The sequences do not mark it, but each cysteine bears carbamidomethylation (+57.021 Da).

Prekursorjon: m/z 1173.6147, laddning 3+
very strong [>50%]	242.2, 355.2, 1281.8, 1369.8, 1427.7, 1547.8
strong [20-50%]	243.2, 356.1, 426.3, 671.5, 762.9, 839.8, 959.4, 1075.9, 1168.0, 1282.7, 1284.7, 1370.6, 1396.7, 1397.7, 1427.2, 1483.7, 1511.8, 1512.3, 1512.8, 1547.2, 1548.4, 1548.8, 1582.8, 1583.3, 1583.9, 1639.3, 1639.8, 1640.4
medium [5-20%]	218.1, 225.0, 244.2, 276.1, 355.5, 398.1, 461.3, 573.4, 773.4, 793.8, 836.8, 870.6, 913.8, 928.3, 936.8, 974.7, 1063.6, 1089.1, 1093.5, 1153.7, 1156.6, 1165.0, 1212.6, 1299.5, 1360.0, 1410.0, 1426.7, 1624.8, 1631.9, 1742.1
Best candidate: IQLAAGIDGIQYVQFDYVKN(+0.98)GQPEQAPLRGTK
Probability: 0.80
Identified fragments:
242.2	b2
355.2	b3
426.3	b4
461.3	y4
671.5	y6
762.9	y14^2
870.6	y8
1063.6	b11-NH3
1089.1	y19^2
1093.5	y30^3
1212.6	b22^2
1281.8	y12
1282.7	y12 iso1
1396.7	y13
1397.7	y13 iso1
1427.2	y25^2
1483.7	y26^2
1511.8	y27^2
1547.2	y28^2
1582.8	y29^2
1639.3	y30^2

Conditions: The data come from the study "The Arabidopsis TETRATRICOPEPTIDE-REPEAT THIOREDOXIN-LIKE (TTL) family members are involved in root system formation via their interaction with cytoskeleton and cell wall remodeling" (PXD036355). The analysed material came from Arabidopsis thaliana. Sample conditions: material: seedlings (2-week-old); extract: anti-GFP immunoprecipitate. Enzyme: trypsin. The measurements were made on Orbitrap Fusion. Fragment masses are of low resolution, good to about 0.5 m/z.